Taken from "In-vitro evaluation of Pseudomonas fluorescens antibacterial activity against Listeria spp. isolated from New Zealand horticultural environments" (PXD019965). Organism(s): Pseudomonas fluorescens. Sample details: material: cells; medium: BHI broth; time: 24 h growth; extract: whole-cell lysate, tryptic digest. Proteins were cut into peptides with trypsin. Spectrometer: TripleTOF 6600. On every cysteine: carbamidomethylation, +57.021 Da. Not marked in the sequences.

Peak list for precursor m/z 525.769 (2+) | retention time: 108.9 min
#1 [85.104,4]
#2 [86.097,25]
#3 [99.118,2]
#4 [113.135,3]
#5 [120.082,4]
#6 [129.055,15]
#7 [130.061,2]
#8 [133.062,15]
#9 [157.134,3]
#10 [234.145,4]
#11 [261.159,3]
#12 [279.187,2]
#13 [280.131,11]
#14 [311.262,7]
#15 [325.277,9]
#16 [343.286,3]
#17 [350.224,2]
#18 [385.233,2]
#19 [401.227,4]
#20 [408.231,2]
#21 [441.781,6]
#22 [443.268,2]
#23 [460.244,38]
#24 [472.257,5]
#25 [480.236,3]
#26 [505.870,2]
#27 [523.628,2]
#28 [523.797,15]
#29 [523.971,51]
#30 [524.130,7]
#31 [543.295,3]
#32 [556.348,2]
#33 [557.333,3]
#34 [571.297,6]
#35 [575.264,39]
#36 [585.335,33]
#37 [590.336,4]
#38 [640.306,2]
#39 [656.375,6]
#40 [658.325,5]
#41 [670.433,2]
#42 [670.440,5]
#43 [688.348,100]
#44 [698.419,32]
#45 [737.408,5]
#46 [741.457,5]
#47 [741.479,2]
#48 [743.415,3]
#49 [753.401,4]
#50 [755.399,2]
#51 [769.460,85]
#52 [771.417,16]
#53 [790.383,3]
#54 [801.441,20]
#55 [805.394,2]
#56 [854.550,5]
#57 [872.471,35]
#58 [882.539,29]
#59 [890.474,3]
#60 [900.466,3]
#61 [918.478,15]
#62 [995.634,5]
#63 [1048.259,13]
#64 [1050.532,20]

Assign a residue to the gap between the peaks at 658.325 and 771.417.
Observed difference: 113.092. Matching residue: leucine or isoleucine (L/I). Residue mass: 113.084.

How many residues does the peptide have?
It has 8 residues.

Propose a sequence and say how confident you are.
LFFYSLFN
Confidence: 99%

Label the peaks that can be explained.
mz,ion
86.097,immonium L/I
1050.532,precursor
771.417,b6
133.062,y1
918.478,b7
280.131,y2
571.297,b4
658.325,b5
753.401,b6-H2O
120.082,immonium F
900.466,b7-H2O
790.383,y6
743.415,a6
261.159,b2
640.306,b5-H2O
408.231,b3

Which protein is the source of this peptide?
serine-type D-Ala-D-Ala carboxypeptidase (SAMN04488487_1297, A0ABY1T803), residues 378 to 385 (other genes whose proteins hold it: 3).

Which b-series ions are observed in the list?
b2, b3, b4, b5, b6 and b7.

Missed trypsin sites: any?
No missed sites.